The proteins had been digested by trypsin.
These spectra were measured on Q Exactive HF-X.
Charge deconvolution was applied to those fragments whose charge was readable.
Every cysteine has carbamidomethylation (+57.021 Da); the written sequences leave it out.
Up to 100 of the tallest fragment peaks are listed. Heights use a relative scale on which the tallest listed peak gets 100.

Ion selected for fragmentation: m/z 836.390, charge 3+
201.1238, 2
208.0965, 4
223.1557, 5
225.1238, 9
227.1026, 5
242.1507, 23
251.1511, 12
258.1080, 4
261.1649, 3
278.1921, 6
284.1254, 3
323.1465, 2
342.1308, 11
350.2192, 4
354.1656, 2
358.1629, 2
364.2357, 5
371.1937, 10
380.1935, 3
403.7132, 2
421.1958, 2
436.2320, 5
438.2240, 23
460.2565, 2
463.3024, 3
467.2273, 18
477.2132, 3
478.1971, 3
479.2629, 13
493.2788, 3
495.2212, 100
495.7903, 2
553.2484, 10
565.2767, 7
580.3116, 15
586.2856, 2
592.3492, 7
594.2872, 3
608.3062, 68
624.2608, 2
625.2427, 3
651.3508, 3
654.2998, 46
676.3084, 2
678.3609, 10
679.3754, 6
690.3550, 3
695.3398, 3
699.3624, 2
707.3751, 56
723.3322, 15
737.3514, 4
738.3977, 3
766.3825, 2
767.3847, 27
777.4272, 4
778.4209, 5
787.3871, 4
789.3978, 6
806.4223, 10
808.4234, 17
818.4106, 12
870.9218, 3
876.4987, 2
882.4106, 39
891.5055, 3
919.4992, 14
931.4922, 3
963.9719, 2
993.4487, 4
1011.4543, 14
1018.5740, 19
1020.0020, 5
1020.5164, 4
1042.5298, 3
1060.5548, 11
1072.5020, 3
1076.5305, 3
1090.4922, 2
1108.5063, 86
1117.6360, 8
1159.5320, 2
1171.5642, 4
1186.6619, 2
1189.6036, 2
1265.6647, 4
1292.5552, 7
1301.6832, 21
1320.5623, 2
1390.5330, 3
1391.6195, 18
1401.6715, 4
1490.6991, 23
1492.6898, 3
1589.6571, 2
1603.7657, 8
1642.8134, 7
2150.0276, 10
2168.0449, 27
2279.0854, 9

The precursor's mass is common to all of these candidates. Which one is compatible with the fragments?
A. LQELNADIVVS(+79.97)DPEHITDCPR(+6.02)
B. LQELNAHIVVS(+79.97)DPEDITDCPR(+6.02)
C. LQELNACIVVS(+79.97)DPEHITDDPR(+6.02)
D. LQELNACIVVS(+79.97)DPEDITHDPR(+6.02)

It is B, LQELNAHIVVS(+79.97)DPEDITDCPR(+6.02).

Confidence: 99%
Fragment assignments: y9 1108.51 | y5 654.30 | y7 882.41 | y6 767.38 | y19-H3PO4 2168.04 | y13-H3PO4 1490.70 | b2 242.15 | y3 438.22 | b12-H3PO4 1301.68 | b9 1018.57 | y12-H3PO4 1391.62 | b5-H2O 580.31 | y8 1011.45 | b8 919.50 | internal HI 251.15 | internal DPE 342.13 | b7 806.42 | b3 371.19 | y4 553.25 | b2-NH3 225.12 | y14-H3PO4 1603.77 | b10 1117.64 | y11-H3PO4 1292.56 | b15-H3PO4 1642.81 | b7-NH3 789.40 | y2 278.19 | internal HI-CO 223.16 | internal PE 227.10 | y18-H3PO4 2+ 1020.00 | internal LNAH 436.23 | a7 778.42 | internal HIV 350.22 | internal QE 258.11 | y8-H2O 993.45 | y15-H3PO4 2+ 870.92 | b6-H2O 651.35 | y11 1390.53 | a8 891.51 | y2-NH3 261.16 | y3-NH3 421.20 | b8 2+ 460.26 | y9-H2O 1090.49 | b7 2+ 403.71 | b3-NH3 354.17 | b11-H3PO4 1186.66 | internal NAH 323.15 | internal EDI 358.16